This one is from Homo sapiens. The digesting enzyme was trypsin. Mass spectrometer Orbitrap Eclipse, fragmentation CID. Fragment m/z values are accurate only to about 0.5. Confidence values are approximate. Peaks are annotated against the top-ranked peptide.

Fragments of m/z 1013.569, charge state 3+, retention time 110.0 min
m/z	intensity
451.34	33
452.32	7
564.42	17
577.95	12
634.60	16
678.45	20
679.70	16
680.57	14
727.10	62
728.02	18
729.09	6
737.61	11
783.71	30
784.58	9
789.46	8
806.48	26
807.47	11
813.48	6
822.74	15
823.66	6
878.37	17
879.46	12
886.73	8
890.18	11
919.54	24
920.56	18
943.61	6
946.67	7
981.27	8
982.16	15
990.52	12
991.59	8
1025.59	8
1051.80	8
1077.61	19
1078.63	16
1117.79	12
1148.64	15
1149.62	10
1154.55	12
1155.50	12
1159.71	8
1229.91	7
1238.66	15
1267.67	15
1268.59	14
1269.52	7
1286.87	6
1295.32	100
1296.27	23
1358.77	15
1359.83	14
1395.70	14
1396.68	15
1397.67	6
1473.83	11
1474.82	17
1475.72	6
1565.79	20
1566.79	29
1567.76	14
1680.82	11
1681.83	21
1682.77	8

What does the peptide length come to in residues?
Peptide length = 22 residues.

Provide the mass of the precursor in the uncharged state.
A neutral mass of 3037.685 Da follows from (m/z − 1.00728) × 3.

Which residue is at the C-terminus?
Residue: lysine (K).

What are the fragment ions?
- 451.34: y1
- 452.32: y1+i
- 564.42: y2
- 577.95: b7(2+)
- 678.45: y3
- 727.10: b10(2+)
- 737.61: y11(2+)
- 783.71: b11(2+)
- 789.46: y4-NH3
- 806.48: y4
- 807.47: y4+i
- 813.48: y13-H2O(2+)
- 822.74: y13(2+)
- 878.37: b5
- 879.46: b5+i
- 886.73: y14(2+)
- 919.54: y5
- 920.56: y5+i
- 990.52: y6
- 991.59: y6+i
- 1025.59: b6
- 1051.80: b17-H2O(2+)
- 1077.61: y7
- 1078.63: y7+i
- 1148.64: y8
- 1149.62: y8+i
- 1154.55: b7
- 1267.67: b8
- 1268.59: b8+i
- 1358.77: y10
- 1359.83: y10+i
- 1395.70: b9
- 1473.83: y11
- 1565.79: b11
- 1680.82: b12

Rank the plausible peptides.
#1 (tmtpro)-TEETLFEIQGIDPIASAIQNLK(tmtpro) [99%]

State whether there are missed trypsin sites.
No.